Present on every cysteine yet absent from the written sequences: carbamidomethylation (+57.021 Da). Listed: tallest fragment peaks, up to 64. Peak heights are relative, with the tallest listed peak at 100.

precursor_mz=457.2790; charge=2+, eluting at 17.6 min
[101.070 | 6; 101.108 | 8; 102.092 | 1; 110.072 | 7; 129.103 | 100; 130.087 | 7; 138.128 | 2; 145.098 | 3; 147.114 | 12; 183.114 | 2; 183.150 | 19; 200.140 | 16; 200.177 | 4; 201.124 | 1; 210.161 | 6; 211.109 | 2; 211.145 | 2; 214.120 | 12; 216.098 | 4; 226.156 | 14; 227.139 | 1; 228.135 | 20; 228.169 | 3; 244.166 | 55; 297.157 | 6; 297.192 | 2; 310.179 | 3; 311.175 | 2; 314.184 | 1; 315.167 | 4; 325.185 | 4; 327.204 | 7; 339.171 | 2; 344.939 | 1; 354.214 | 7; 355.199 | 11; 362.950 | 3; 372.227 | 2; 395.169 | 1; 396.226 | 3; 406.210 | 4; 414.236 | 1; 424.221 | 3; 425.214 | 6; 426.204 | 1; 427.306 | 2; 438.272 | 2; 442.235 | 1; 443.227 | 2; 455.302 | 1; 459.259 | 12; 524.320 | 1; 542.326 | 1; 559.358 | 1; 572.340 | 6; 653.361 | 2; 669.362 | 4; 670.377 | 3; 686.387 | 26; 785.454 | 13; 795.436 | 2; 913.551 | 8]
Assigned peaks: 147.114: y(1) +K, 244.166: y(2) +P, 372.227: y(3) +Q, 459.259: y(4) +S, 572.340: y(5) +L, 686.387: y(6) +N, 785.454: y(7) +V, 228.169: b(2) +KV, 455.302: b(4) +NL, 542.326: b(5) +S, 670.377: b(6) +Q, 129.103: y(1)-H2O, 130.087: y(1)-NH3, 226.156: y(2)-H2O, 227.139: y(2)-NH3, 354.214: y(3)-H2O, 355.199: y(3)-NH3, 442.235: y(4)-NH3, 669.362: y(6)-NH3, 210.161: b(2)-H2O, 211.145: b(2)-NH3, 325.185: b(3)-NH3, 438.272: b(4)-NH3, 524.320: b(5)-H2O, 653.361: b(6)-NH3, 101.108: a(1), 200.177: a(2), 427.306: a(4), 913.551: prec, 183.114: int LS-H2O, 200.140: int NL-CO, 201.124: int LS, 214.120: int VN, 216.098: int SQ, 228.135: int NL, 297.157: int NLS-H2O, 315.167: int NLS, 327.204: int VNL, 414.236: int VNLS, 443.227: int NLSQ, 101.070: Q immonium
Best match: KVNLSQPK (99%)
Mods: none; Monoisotopic mass: 912.5393 Da; Backbone bonds with an ion: 7 of 7; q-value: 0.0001; Precursor neutral mass: 912.543 Da; Order not shown by the fragments: none

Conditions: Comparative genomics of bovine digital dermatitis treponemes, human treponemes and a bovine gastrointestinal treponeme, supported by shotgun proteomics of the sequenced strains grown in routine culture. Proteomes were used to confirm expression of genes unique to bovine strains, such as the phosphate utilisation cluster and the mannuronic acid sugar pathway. Sample details: organism: Treponema sp. T19; material: cell pellet. Enzyme used for proteolysis: trypsin. Source instrument: Q Exactive.